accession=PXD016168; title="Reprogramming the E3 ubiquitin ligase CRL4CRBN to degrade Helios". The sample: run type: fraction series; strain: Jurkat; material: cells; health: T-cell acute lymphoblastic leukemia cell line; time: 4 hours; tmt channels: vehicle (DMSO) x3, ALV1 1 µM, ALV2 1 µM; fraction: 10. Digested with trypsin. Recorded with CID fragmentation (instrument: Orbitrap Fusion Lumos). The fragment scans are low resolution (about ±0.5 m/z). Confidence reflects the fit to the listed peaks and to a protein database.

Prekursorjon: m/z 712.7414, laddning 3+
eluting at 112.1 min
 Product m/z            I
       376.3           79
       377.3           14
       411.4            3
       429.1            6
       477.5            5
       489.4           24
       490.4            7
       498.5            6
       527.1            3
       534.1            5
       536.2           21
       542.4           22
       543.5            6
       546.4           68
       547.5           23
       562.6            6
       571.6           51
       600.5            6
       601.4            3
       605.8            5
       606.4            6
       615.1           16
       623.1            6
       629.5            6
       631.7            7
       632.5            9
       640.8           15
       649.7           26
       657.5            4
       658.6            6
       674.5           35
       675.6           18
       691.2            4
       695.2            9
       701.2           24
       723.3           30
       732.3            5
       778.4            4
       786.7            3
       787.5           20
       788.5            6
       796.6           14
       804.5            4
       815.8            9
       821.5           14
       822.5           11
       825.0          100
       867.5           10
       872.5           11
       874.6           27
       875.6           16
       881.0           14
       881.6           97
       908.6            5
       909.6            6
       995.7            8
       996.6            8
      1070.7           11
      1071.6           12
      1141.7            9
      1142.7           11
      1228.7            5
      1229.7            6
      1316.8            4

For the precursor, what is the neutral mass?
The value is 2135.202 Da, the product of (m/z − 1.00728) and 3.

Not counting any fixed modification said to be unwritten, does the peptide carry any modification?
Yes: a TMT 6/10/11-plex tag on the N-terminus and a TMT 6/10/11-plex tag on K17.

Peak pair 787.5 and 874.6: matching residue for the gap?
It works out to 87.1, which fits serine (S) (residue mass 87.0).

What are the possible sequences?
[TMT6plex]-QAISGTSPVASSFQGIK[TMT6plex]
Certainty: high

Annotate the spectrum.
376.3 y1; 377.3 y1 isotope; 477.5 b8-H2O++; 489.4 y2; 490.4 y2 isotope; 498.5 y7++; 534.1 y8++; 536.2 b9++; 542.4 b3; 543.5 b3 isotope; 546.4 y3; 547.5 y3 isotope; 571.6 b10++; 615.1 b11++; 629.5 b4; 649.7 b12-H2O++; 657.5 y4-NH3; 674.5 y4; 787.5 b6; 788.5 b6 isotope; 804.5 y5-NH3; 821.5 y5; 874.6 b7; 875.6 b7 isotope; 881.0 b16++; 908.6 y6; 995.7 y7; 1070.7 b9; 1141.7 b10; 1228.7 b11

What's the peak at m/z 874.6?
The signal at m/z 874.6 is annotated b7: the first 7 residues (QAISGTS), charge 1+.

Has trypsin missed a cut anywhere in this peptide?
The peptide contains none.

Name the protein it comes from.
Breast cancer type 2 susceptibility protein (BRCA2, P51587), residues 486 to 502.

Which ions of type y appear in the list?
y1, y2, y3, y4, y5, y6, y7 and y8.